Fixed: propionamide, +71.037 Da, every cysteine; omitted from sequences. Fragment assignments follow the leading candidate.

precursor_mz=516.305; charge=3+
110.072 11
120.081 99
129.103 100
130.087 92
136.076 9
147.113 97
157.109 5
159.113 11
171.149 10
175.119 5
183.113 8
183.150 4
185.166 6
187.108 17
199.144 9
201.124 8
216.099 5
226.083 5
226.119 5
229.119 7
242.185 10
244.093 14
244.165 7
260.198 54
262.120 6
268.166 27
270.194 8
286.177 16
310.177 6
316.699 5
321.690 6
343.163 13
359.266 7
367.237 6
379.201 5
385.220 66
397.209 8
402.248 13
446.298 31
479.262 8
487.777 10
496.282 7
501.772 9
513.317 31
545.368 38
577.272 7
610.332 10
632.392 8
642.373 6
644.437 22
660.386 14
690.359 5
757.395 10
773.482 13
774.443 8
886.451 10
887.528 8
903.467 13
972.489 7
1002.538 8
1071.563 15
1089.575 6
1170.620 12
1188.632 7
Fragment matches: y1 147.113; y2 260.198; y3 359.266; y4 446.298; y5 545.368; y6 644.437; y7 773.482; y8 887.528; b2 270.194; b3 385.220; b4 513.317; b5 660.386; b7 903.467; b8 1002.538; b8++ 501.772; b10 1188.632; y1-H2O 129.103; y1-NH3 130.087; y2-H2O 242.185; b5-H2O 642.373; b5-H2O++ 321.690; b6-NH3 757.395; b6-NH3++ 379.201; b7-NH3 886.451; b10-H2O 1170.620; a5 632.392; int(VS-CO) 159.113; int(VV-CO) 171.149; int(VS) 187.108; int(VV) 199.144; int(LD-CO) 201.124; int(NE-CO) 216.099; int(NE-H2O) 226.083; int(LD) 229.119; int(NE) 244.093; int(FN) 262.120; int(VVS-H2O) 268.166; int(VVS) 286.177; int(NEV) 343.163; Imm-F 120.081
Call: RLDKFNEVVSVLK
Est. probability: 0.99
PTMs: none | Elemental formula: C70H119N19O20 | Explained intensity: 84% | Cleavages seen: 11 of 12 | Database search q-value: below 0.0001 | Source protein: Unconventional myosin-VI (MYO6, Q9UM54) | Position in protein: 849-861 | Organism: Homo sapiens | Precursor neutral mass: 1545.893 Da | Stretches of unproven order: R1-L2

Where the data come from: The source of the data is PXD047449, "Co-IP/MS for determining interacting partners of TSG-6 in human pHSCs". The material is from Homo sapiens. Recorded for this sample: material: primary hepatic stellate cells; treatment: recombinant His-tagged TSG-6; time: 2 h; extract: anti-His tag co-immunoprecipitation. Proteins were digested with trypsin. These are HCD spectra acquired on Orbitrap Fusion.